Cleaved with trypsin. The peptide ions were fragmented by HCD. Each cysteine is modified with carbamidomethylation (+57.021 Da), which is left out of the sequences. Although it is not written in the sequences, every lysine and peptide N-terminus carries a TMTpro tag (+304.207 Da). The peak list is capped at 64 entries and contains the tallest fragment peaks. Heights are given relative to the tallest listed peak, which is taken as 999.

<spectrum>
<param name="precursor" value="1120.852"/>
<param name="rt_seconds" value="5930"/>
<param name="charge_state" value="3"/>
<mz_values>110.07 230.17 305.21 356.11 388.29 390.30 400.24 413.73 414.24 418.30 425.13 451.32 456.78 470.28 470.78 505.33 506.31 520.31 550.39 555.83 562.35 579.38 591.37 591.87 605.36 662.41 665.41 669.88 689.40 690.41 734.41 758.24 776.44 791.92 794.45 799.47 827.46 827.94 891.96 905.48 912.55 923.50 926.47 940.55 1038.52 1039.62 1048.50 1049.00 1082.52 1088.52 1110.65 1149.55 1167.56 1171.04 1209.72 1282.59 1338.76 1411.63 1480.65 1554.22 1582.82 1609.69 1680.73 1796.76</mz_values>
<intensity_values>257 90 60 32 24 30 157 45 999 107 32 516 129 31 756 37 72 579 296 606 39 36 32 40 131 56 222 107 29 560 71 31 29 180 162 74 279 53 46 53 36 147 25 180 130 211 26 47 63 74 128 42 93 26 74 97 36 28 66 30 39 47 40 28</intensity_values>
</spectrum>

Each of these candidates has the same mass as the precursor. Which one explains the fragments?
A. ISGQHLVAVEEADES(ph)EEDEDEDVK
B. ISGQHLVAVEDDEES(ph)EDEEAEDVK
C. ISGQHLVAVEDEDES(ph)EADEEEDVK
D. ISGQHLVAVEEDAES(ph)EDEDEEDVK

Best fit: D
Matched b and y ions: 25 for A, 20 for B, 24 for C and 29 for D.

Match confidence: near certain
Ions assigned:
  110.07 immonium H
  305.21 cleaved tag
  390.30 a1
  414.24 b5++
  418.30 b1
  451.32 y1
  470.78 b6++
  505.33 b2
  520.31 b7++
  550.39 y2
  555.83 b8++
  562.35 b3
  605.36 b9++
  662.41 a4
  665.41 y3
  669.88 b10++
  690.41 b4
  734.41 b11++
  776.44 y4-H2O
  791.92 b12++
  794.45 y4
  799.47 a5
  827.46 b5
  891.96 b14++
  905.48 y5-H2O
  912.55 a6
  923.50 y5
  926.47 b15-H3PO4++
  940.55 b6
  1038.52 y6
  1039.62 b7
  1048.50 b17-H3PO4++
  1049.00 b17-H3PO4++ isotope
  1110.65 b8
  1149.55 y7-H2O
  1167.56 y7
  1209.72 b9
  1282.59 y8
  1338.76 b10
  1411.63 y9
  1480.65 y10-H3PO4
  1582.82 b12
  1609.69 y11-H3PO4
  1680.73 y12-H3PO4